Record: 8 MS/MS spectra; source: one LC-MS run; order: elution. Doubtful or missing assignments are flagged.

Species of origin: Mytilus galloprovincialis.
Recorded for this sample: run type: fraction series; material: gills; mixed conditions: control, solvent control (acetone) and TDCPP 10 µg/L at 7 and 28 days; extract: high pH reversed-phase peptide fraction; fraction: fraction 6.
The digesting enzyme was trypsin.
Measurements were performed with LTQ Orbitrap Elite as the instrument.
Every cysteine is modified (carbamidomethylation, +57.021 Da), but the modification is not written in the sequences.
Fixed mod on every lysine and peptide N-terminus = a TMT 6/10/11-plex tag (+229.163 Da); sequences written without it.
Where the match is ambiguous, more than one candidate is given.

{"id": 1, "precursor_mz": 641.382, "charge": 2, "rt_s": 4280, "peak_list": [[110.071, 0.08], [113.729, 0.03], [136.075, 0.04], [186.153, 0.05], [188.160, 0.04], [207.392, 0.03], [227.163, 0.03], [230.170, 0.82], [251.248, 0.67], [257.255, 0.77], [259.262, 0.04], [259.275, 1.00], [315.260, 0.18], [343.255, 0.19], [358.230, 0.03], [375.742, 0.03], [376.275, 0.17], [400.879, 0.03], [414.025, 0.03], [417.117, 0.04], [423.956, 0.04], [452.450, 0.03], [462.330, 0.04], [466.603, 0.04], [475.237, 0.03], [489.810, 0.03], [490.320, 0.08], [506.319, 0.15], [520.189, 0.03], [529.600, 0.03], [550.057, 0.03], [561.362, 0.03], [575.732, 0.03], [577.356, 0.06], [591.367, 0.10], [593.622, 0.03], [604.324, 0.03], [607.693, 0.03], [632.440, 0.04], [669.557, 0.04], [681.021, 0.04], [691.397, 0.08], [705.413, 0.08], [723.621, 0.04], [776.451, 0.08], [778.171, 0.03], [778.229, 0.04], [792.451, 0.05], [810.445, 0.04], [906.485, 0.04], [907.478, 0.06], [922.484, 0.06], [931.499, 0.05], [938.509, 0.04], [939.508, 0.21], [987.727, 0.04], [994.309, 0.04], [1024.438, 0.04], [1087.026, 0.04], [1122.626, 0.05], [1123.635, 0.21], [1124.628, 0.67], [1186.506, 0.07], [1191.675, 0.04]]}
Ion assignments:
376.275 → y1
490.320 → y2
591.367 → y3
705.413 → y4
776.451 → y5
939.508 → y6
343.255 → b1
506.319 → b2
577.356 → b3
691.397 → b4
792.451 → b5
906.485 → b6
922.484 → y6-NH3
315.260 → a1
136.075 → imm. Y
230.170 → whole tag
Proposed peptide: IYANTNK
Assignment confidence: 0.99

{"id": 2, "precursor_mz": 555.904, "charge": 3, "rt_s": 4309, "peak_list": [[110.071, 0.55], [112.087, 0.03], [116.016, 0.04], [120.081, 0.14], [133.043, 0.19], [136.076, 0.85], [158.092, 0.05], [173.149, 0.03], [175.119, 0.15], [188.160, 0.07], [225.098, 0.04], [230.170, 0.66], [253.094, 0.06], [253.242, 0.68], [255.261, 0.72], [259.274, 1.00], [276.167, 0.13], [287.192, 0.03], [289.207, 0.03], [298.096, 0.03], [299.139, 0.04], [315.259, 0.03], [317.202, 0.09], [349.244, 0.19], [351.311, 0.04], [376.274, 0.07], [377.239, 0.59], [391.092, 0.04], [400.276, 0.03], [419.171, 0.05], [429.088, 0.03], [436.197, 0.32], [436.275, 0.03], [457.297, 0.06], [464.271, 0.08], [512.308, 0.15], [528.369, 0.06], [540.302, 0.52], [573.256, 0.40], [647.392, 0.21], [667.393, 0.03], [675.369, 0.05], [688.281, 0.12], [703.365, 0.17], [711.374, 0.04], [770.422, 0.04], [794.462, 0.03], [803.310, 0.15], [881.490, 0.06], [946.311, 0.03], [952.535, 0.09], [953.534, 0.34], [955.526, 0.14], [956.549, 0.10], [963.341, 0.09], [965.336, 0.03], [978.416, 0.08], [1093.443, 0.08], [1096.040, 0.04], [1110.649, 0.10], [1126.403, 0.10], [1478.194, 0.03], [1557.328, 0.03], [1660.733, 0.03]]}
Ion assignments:
175.119 → y1
276.167 → y2
436.197 → y3
573.256 → y4
688.281 → y5
803.310 → y6
963.341 → y7
1126.403 → y8
377.239 → b1
540.302 → b2
703.365 → b3
978.416 → b5
1093.443 → b6
158.092 → y1-NH3
419.171 → y3-NH3
946.311 → y7-NH3
349.244 → a1
512.308 → a2
675.369 → a3
225.098 → internal DH-CO
253.094 → internal DH
298.096 → internal HC
391.092 → internal CDD
110.071 → imm. H
112.087 → imm. R-NH3
120.081 → imm. F
133.043 → imm. C(cam)
136.076 → imm. Y
230.170 → whole tag
Proposed peptide: FYYCDDHCTR
Assignment confidence: 0.99

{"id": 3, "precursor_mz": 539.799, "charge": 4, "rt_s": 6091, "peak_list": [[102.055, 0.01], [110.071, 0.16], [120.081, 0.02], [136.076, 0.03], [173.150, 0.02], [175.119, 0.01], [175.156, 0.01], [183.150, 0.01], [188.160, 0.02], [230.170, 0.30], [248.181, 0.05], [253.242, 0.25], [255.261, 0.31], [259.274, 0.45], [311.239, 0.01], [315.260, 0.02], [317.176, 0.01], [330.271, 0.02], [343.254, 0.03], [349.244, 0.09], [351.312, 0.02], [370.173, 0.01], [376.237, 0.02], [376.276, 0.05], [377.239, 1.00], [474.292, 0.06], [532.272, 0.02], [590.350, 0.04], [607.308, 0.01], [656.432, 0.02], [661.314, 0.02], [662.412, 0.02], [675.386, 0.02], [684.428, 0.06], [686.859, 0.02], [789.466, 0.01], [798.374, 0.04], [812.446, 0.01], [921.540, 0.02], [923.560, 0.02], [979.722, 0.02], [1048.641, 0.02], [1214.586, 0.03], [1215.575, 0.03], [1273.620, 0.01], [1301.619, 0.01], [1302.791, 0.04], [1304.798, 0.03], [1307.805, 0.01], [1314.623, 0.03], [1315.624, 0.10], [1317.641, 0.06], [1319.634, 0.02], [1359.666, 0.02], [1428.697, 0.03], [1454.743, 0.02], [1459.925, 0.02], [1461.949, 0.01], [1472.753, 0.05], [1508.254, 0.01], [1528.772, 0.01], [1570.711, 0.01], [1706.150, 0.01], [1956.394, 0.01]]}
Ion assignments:
532.272 → y4
661.314 → y5
798.374 → y6
1472.753 → y10
377.239 → b1
474.292 → b2
684.428 → b4
1454.743 → y10-H2O
349.244 → a1
656.432 → a4
675.386 → internal TSEK
102.055 → imm. E
110.071 → imm. H
120.081 → imm. F
230.170 → whole tag
Proposed peptide: FPPLTSEKHERDEL
Assignment confidence: 0.90

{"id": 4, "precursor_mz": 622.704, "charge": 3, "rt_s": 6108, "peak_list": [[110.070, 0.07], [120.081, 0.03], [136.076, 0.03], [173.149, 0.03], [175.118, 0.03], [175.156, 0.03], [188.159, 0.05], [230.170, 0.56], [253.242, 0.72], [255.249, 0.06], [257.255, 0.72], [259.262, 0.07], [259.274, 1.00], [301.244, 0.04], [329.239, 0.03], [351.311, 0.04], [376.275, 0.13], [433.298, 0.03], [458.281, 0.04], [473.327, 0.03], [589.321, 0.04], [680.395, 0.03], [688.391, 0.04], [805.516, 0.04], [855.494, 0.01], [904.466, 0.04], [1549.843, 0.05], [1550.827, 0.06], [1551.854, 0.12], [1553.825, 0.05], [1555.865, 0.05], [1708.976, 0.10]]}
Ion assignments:
376.275 → y1
433.298 → y2
329.239 → b1
458.281 → b2
589.321 → b3
688.391 → b4
904.466 → b6
301.244 → a1
230.170 → whole tag
Proposed peptide: VEMVTDKATGK
Assignment confidence: 0.90

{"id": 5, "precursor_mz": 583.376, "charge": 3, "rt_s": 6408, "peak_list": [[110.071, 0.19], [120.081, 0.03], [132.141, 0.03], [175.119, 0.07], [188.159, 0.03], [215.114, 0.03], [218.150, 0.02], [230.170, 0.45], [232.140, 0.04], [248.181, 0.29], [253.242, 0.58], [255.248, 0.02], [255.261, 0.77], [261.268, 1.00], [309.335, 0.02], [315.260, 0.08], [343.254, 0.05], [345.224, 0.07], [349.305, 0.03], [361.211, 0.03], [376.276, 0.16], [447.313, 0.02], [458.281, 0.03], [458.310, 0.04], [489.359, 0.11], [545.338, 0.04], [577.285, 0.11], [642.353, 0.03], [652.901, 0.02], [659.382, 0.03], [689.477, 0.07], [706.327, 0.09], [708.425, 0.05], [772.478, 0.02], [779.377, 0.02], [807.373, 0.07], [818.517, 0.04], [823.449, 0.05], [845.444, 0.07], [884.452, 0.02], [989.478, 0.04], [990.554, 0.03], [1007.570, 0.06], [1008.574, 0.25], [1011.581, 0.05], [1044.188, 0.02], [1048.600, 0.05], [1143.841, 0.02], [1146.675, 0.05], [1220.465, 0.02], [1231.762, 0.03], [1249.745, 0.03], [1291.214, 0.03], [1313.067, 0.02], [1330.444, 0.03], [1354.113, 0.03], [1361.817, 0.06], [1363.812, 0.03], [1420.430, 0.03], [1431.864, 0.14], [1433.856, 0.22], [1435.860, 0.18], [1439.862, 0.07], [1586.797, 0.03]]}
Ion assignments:
376.276 → y1
489.359 → y2
689.477 → y4
818.517 → y5
1048.600 → y7
343.254 → b1
1146.675 → b6
315.260 → a1
230.170 → whole tag
Proposed peptide: LKTEESLLK
Assignment confidence: 0.90

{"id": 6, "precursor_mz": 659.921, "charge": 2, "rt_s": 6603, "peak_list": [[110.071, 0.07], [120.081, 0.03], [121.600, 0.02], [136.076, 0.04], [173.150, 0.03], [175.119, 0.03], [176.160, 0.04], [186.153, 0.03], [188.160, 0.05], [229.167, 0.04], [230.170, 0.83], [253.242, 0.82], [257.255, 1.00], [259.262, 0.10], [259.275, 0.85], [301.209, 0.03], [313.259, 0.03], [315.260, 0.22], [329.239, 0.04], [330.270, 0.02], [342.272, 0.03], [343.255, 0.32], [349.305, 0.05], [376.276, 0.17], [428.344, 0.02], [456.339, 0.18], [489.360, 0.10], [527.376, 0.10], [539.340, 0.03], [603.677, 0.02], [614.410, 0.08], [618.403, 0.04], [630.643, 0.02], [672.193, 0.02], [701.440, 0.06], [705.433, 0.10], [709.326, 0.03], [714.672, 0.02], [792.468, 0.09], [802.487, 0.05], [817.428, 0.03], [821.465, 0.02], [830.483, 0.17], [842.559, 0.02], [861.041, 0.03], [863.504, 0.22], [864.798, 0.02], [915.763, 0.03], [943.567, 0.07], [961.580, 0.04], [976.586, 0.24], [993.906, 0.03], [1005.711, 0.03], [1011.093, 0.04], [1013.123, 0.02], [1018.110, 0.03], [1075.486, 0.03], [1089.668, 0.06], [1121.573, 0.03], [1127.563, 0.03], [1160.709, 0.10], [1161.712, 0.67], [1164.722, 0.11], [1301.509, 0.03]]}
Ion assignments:
376.276 → y1
489.360 → y2
618.403 → y3
705.433 → y4
792.468 → y5
863.504 → y6
976.586 → y7
343.255 → b1
456.339 → b2
527.376 → b3
614.410 → b4
701.440 → b5
830.483 → b6
943.567 → b7
315.260 → a1
428.344 → a2
802.487 → a6
230.170 → whole tag
Proposed peptide: IIASSELK
Assignment confidence: 0.99

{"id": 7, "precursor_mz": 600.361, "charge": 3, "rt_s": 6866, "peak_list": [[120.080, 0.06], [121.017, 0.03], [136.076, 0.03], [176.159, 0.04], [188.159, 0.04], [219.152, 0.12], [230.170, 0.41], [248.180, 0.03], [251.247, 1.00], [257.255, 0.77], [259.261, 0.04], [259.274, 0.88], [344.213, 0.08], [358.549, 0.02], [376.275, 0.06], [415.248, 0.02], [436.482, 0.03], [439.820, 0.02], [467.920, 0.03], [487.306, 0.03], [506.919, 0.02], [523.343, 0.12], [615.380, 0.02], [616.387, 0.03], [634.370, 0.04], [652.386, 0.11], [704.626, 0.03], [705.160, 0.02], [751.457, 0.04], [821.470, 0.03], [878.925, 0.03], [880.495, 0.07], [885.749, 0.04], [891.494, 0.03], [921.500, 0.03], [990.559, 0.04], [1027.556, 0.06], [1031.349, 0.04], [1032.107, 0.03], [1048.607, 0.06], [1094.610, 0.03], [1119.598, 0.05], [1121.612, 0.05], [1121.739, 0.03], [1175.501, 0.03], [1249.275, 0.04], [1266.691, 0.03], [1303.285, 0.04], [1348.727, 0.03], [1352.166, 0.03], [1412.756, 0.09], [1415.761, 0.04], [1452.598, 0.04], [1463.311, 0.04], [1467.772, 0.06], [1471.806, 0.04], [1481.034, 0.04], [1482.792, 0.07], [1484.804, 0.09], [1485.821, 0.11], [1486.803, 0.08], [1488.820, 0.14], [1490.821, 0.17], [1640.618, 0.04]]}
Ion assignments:
376.275 → y1
523.343 → y2
652.386 → y3
751.457 → y4
880.495 → y5
1027.556 → y6
344.213 → b1
415.248 → b2
1048.607 → b5
634.370 → y3-H2O
120.080 → imm. F
230.170 → whole tag
Proposed peptide: NAKFEVEFK
Assignment confidence: 0.90

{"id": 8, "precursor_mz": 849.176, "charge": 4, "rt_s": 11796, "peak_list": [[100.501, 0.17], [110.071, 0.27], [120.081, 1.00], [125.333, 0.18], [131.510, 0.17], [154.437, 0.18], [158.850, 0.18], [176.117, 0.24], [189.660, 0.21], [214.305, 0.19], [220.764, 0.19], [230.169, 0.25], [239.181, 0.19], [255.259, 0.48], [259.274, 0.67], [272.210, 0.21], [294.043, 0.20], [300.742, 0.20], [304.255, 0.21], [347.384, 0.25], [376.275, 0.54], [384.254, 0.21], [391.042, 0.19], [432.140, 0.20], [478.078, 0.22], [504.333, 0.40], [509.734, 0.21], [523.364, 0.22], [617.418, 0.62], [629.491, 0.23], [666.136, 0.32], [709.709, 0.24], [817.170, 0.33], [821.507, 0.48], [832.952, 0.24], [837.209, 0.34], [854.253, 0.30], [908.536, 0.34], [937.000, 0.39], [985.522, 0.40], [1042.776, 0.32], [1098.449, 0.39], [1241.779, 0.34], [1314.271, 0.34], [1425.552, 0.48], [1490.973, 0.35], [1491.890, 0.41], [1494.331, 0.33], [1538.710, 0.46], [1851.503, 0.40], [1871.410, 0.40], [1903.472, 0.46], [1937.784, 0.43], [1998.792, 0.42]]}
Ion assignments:
376.275 → y1
504.333 → y2
617.418 → y3
821.507 → y5
908.536 → y6
985.522 → b6
110.071 → imm. H
120.081 → imm. F
230.169 → whole tag
Proposed peptide: VNEIYHSDGTLLDGSNFCSFSGFLQK
Assignment confidence: 0.60